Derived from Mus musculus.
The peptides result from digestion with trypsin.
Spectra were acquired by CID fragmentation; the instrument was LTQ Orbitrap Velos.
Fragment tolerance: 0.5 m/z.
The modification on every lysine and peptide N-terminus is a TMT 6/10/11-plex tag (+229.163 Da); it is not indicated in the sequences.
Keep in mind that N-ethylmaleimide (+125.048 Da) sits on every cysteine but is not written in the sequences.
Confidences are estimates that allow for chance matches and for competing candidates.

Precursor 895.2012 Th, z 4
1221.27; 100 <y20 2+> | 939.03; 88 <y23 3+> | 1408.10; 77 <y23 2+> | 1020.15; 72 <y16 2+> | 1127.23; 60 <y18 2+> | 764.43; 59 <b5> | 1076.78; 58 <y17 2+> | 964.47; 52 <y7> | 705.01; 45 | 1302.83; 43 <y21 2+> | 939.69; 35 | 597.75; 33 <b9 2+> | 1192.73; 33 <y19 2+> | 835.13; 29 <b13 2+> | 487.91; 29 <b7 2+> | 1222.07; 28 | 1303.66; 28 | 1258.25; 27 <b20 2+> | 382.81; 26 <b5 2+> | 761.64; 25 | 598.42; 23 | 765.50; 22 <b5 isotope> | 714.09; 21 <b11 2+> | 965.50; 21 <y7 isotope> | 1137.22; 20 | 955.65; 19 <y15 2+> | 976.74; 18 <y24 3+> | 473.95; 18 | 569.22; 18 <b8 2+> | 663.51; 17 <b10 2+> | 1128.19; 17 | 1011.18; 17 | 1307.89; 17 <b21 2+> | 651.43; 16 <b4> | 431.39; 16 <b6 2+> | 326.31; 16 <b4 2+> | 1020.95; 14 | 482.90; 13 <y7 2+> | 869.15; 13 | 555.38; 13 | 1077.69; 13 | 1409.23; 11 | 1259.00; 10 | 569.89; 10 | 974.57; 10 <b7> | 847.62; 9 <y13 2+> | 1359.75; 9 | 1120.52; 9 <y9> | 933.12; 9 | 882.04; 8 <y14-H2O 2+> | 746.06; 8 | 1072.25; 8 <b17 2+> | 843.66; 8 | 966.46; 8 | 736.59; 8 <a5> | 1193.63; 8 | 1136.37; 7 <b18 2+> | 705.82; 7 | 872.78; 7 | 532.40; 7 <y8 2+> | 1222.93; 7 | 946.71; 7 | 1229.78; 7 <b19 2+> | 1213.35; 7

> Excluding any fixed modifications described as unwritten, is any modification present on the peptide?
Nope.

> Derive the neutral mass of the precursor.
Mass (neutral) 3576.776 Da, computed as (m/z − 1.00728) × 4.

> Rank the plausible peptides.
VHGQLPLYGMTIEESEEEWGVPHCLTLR
Match confidence: 0.99